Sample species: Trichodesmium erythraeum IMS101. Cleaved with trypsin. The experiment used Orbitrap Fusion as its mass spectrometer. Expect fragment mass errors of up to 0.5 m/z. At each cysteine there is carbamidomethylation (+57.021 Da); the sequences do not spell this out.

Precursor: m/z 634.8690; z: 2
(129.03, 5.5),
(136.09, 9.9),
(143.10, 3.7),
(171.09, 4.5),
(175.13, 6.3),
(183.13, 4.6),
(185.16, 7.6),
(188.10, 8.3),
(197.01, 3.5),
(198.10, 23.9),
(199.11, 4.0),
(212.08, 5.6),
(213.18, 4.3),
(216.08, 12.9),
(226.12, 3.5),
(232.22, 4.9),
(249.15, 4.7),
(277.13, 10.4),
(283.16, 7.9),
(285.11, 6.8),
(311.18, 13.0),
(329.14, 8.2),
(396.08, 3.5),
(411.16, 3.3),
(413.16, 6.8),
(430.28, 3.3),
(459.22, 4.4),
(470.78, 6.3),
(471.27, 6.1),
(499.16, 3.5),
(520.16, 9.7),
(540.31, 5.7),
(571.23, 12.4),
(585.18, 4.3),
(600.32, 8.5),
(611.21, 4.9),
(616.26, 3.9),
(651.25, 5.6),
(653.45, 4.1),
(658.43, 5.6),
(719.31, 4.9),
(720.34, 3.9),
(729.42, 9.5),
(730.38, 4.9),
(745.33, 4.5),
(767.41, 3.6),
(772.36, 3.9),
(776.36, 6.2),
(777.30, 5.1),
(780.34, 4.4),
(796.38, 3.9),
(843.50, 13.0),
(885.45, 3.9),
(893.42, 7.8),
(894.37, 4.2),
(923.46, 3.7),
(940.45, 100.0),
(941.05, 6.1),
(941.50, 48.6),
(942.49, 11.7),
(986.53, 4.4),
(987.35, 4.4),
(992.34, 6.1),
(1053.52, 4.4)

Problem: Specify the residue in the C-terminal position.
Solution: R = arginine.

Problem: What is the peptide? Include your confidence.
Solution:
- NTIPNASAVLIR, 0.99

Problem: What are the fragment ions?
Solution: 175.13 = y1 | 188.10 = a2 | 198.10 = b2-H2O | 216.08 = b2 | 311.18 = b3-H2O | 329.14 = b3 | 470.78 = y9++ | 540.31 = b5 | 571.23 = y5 | 611.21 = b6 | 658.43 = y6 | 729.42 = y7 | 730.38 = y7 13C | 843.50 = y8 | 940.45 = y9

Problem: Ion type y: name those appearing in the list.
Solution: y1, y5, y6, y7, y8 and y9.